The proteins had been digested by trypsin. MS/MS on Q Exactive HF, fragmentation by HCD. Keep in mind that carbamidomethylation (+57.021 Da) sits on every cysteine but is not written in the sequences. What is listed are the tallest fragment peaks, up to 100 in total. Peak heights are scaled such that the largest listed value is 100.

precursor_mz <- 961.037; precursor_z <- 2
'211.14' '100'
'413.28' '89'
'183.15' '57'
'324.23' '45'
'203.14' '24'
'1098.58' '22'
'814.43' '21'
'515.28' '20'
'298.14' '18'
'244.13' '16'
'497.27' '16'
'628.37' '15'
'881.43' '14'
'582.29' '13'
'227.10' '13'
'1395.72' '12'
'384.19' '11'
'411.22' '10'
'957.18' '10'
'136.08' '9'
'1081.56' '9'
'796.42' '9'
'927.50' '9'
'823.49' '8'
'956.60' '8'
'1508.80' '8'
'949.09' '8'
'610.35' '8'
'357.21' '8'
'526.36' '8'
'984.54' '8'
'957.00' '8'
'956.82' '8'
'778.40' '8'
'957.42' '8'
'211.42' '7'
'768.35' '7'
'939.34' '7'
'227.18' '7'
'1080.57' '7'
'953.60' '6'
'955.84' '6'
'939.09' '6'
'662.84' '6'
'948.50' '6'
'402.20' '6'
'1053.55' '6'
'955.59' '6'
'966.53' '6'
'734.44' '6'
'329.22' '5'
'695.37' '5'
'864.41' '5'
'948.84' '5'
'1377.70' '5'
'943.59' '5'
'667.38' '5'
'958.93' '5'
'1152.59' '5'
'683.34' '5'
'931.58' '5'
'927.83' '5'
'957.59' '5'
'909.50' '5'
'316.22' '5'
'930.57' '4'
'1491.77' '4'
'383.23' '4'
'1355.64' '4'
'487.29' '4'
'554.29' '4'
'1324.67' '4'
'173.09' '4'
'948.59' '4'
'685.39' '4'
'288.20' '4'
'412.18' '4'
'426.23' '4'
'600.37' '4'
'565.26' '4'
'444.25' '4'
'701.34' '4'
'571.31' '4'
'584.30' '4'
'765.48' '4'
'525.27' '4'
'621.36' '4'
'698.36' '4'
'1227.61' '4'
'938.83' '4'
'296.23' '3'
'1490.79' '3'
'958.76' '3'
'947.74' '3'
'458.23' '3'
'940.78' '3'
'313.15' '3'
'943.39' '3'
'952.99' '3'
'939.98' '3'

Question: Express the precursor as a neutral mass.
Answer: Computed: 1920.059 Da. Method: (m/z − 1.00728) × 2.

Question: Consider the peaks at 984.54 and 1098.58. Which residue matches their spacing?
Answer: The residue mass of asparagine (N) is 114.04, which matches the gap of 114.04.

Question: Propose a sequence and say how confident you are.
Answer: TAAISALGELGNPEALPLLA
Chance of being right: 0.99
Could also be: n/a

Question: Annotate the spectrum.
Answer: b2 (173.09), y2 (203.14), b3 (244.13), internal PEA (298.14), y3 (316.22), internal LPL (324.23), a4 (329.22), b4 (357.21), internal PEAL (411.22), internal NPEA (412.18), y4 (413.28), b5-H2O (426.23), b5 (444.25), a6 (487.29), b6-H2O (497.27), b6 (515.28), y5 (526.36), a7 (600.37), b7-H2O (610.35), internal PEALPL (621.36), b7 (628.37), b8-H2O (667.38), b8 (685.39), b9-H2O (796.42), b9 (814.43), y8 (823.49), b10-H2O (909.50), b11-H2O (966.53), b11 (984.54), b12-H2O (1080.57), b12-NH3 (1081.56), b12 (1098.58), b14 (1324.67), b15-H2O (1377.70), b15 (1395.72), b16-H2O (1490.79), b16-NH3 (1491.77), b16 (1508.80)

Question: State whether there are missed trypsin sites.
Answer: There are none.

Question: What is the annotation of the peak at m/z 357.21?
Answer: It is b4 at m/z 357.21: the first 4 residues (TAAI), charge 1+.